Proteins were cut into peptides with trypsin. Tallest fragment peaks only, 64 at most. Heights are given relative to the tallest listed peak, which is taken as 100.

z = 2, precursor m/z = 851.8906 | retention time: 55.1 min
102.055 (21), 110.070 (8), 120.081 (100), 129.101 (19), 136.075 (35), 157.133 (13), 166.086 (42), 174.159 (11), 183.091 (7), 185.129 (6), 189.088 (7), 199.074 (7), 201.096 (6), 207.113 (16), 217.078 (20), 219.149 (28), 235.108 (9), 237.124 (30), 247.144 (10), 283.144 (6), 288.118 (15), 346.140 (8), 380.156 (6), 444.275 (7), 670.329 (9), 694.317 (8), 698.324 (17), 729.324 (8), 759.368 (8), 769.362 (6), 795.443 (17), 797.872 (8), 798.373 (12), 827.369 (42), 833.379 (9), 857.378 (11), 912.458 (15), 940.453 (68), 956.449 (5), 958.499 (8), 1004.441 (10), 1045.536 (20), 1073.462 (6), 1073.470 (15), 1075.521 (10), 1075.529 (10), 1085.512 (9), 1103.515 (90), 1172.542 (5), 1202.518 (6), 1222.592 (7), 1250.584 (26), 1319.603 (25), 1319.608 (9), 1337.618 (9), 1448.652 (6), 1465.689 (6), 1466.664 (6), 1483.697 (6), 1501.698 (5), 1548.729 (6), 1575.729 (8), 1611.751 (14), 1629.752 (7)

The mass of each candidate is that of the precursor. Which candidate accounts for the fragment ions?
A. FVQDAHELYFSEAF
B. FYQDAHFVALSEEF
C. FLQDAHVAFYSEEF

The answer is A, FVQDAHELYFSEAF. Matching the b and y ions to the spectrum gives 10 for A, 2 for B and 2 for C.

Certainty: 99%
Interpreted peaks:
| m/z | ion |
|---|---|
| 102.055 | imm(E) |
| 110.070 | imm(H) |
| 120.081 | imm(F) |
| 136.075 | imm(Y) |
| 166.086 | y1 |
| 207.113 | internal-FS-CO |
| 219.149 | a2 |
| 235.108 | internal-FS |
| 237.124 | y2 |
| 247.144 | b2 |
| 288.118 | internal-SEA |
| 670.329 | a6 |
| 698.324 | b6 |
| 827.369 | b7 |
| 912.458 | a8 |
| 940.453 | b8 |
| 1075.521 | a9 |
| 1085.512 | b9-H2O |
| 1103.515 | b9 |
| 1222.592 | a10 |
| 1250.584 | b10 |
| 1319.603 | b11-H2O |
| 1337.618 | b11 |
| 1448.652 | b12-H2O |
| 1466.664 | b12 |